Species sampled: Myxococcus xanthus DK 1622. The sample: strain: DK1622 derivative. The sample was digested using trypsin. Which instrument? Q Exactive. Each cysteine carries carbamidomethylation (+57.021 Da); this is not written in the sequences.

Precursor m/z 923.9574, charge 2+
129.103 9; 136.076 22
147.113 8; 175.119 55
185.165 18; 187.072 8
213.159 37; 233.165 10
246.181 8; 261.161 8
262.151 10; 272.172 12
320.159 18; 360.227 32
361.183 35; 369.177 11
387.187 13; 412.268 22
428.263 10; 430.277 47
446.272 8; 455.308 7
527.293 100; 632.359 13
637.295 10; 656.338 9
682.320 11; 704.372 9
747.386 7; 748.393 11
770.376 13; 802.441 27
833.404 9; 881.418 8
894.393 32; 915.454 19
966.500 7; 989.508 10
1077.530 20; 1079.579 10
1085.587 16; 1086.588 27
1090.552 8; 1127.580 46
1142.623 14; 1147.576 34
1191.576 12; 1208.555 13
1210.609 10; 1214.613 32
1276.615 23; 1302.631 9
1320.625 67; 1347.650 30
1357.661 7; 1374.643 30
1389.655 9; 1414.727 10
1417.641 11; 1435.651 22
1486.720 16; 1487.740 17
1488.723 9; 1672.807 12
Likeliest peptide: AAIRDENPVLMFEGER
Probability: 0.50
Next best: AAIRDENPVIMFEGER, 0.50
These differ only by I and L, which have the same mass.
Neutral mass: 1845.900 Da
Matched peaks for the leading candidate: 175.12 -> y1; 361.18 -> y3; 412.27 -> b4; 527.29 -> b5; 637.30 -> y5; 656.34 -> b6; 770.38 -> b7; 881.42 -> y7; 915.45 -> p-NH3 2+; 966.50 -> b9; 1077.53 -> y9; 1079.58 -> b10; 1191.58 -> y10; 1210.61 -> b11; 1302.63 -> y11-H2O; 1320.63 -> y11; 1417.64 -> y12-H2O; 1435.65 -> y12; 1486.72 -> b13; 1672.81 -> b15
Likely also present: IGDTLAEGTGVEFEGVPR (2+), giving 272.17 -> y2; 387.19 -> b4; 428.26 -> y4; 704.37 -> y6; 989.51 -> y9; 1090.55 -> y10; 1147.58 -> y11; 1276.62 -> y12; 1347.65 -> y13